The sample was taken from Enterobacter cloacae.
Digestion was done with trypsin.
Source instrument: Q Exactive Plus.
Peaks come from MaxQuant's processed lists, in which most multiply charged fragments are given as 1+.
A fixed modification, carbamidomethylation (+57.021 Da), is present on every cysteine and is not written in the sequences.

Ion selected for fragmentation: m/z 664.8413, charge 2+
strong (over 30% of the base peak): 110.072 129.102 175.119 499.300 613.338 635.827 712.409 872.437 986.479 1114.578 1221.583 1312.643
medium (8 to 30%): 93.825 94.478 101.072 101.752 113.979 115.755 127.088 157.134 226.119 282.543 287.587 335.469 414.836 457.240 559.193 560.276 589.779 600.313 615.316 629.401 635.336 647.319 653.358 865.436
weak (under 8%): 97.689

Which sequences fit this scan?
VDKNCVNPQVR
ID confidence: high, 99%
Alternative assignments: none found

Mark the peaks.
986.479 y8+ | 872.437 y7+ | 1114.578 y9+ | 175.119 y1+ | 613.338 y5+ | 499.300 y4+ | 712.409 y6+ | 226.119 int. PQ | 615.316 y10++ | 457.240 b4+ | 101.072 Q immonium

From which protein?
Glyoxylate/hydroxypyruvate reductase B (ghrB, A0A7H8UBI4), residues 313 to 323.